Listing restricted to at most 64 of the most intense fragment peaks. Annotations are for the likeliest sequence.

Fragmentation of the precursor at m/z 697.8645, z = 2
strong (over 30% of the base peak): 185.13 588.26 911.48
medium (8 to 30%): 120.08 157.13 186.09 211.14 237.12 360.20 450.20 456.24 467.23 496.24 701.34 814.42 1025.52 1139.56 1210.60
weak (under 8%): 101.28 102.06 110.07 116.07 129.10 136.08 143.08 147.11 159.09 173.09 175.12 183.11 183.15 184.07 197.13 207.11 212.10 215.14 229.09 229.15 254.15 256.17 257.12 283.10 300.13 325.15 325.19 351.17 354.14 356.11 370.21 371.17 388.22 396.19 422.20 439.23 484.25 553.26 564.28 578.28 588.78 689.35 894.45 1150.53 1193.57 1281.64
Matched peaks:
911.48	y7
185.13	b2
588.26	y4
701.34	y5
1025.52	y8
157.13	a2
1139.56	y9
1210.60	y10
456.24	y7^2
814.42	y6
360.20	y3
467.23	b5-NH3
211.14	internal PL
186.09	internal AN
175.12	y1
439.23	internal NNPL
256.17	b3
325.19	internal NPL
484.25	b5
300.13	internal ANN
370.21	b4
229.09	internal NN
183.15	internal PL-CO
257.12	internal AAN
371.17	internal AANN
564.28	b6-NH3
689.35	p-NH3^2
894.45	y7-NH3
1281.64	y11
143.08	internal AA
1193.57	y10-NH3
212.10	internal NP
Shortlist: {"LAANNPLLC[Nethylmaleimide]GQR": "firm"}
Monoisotopic mass: 1393.7136 Da; Precursor mass error: +0.6 ppm; Intensity explained: 73%; Taxon: Caenorhabditis elegans; Order not fixed by the main ion series: G10-Q11

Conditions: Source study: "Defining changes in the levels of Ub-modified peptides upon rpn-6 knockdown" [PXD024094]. Species sampled: Caenorhabditis elegans. Experimental condition: material: whole worms; genotype: wild type; time: day 5 of adulthood; extract: diGly (K-ε-GG) peptide enrichment; treatment: vector RNAi (control). The digesting enzyme was trypsin. Instrument = Q Exactive HF; fragmentation = HCD.